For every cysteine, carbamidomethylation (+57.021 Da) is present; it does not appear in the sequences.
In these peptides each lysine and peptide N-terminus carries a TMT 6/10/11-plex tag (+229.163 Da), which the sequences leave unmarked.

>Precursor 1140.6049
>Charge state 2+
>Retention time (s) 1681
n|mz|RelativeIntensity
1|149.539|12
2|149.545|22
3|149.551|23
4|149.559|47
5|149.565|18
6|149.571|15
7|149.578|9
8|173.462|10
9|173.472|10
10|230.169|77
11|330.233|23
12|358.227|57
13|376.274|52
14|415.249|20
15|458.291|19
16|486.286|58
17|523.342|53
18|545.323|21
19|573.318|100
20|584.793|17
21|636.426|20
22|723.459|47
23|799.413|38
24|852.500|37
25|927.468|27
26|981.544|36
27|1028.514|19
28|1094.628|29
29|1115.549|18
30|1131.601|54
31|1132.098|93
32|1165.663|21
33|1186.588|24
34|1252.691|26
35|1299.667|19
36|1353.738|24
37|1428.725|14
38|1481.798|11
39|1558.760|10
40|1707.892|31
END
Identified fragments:
376.274: y1 +K
523.342: y2 +F
636.426: y3 +L
723.459: y4 +S
852.500: y5 +E
981.544: y6 +E
1094.628: y7 +L
1165.663: y8 +A
1252.691: y9 +S
1353.738: y10 +T
1481.798: y11 +Q
1707.892: y13 +PE
358.227: b1 +Q
415.249: b2 +G
486.286: b3 +A
573.318: b4 +S
799.413: b6 +PE
927.468: b7 +Q
1028.514: b8 +T
1115.549: b9 +S
1186.588: b10 +A
1299.667: b11 +L
1428.725: b12 +E
330.233: a1
458.291: a3
545.323: a4
1131.601: precursor-H2O^2+
1132.098: precursor-NH3^2+
230.169: tag ion
Interpretation: QGASPEQTSALEESLFK
P(correct): 0.99
PTMs: only the fixed ones; Error: -4.3 ppm; Bond coverage: 15 of 16; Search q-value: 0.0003; Protein's organism: Chaetomium thermophilum; Order not shown by the fragments: P5-E6

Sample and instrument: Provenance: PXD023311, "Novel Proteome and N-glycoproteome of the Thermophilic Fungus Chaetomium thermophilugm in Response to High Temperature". The sample was sourced from Thermochaetoides thermophila. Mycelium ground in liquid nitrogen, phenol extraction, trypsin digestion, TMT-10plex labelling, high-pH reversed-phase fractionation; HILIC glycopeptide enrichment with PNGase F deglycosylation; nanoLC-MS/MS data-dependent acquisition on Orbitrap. Recorded for this sample: strain: CGMCC 3.17990; material: mycelium; medium: CCM medium; time: 3 days growth; temperature: 30, 50 and 55 °C mixed in one TMT set; fraction: 11. Enzyme used for proteolysis: trypsin. The peptide ions were fragmented by HCD; the mass spectrometer was Q Exactive Plus.